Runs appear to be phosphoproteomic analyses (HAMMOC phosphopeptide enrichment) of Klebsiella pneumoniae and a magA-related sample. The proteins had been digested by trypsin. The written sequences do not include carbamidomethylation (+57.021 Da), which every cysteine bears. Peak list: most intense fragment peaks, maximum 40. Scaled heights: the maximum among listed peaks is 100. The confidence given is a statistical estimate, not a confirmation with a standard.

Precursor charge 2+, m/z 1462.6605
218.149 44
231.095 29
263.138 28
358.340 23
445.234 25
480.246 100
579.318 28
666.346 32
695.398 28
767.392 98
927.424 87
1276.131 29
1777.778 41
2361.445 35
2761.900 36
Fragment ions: 218.15: y2 +AK, 480.25: y4 +FD, 579.32: y5 +V, 666.35: y6 +S, 767.39: y7 +T, 927.42: y8 +C
What it could be: {"GVLGYTEDDVVSTDFNGEVCTSVFDAK": "60%"}
Neutral mass: 2923.306 Da